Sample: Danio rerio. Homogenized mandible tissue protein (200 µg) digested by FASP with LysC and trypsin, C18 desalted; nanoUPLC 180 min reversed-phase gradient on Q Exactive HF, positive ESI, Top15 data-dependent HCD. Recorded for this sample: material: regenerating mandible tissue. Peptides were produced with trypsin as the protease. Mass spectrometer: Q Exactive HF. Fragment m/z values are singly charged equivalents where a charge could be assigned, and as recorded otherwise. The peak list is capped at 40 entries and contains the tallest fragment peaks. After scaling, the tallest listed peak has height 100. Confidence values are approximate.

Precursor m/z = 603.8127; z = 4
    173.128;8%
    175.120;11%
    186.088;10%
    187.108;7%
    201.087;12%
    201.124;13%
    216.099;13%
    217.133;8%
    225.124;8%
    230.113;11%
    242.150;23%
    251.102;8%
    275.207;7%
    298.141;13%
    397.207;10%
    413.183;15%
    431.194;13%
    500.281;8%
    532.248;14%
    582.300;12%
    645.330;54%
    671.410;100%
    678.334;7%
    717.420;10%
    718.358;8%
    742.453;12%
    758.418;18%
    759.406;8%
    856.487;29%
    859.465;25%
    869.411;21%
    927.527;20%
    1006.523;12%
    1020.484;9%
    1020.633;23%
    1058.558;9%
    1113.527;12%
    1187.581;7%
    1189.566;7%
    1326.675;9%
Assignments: 225.12 b2-NH3+, 242.15 b2+, 275.21 y2+, 298.14 internal PAE, 397.21 internal PAEV, 582.30 internal PNRVD, 671.41 y6+, 742.45 y7+, 856.49 y8+, 927.53 y9+, 1058.56 y10+
Possible peptides:
1) LQESAPNRVDPFMANAPAEVKK 90%
Calculated monoisotopic mass: 2411.2267 Da; Error: -2.1 ppm; Bonds covered: 7 of 21; Taxon: Danio rerio; Precursor neutral mass: 2411.222 Da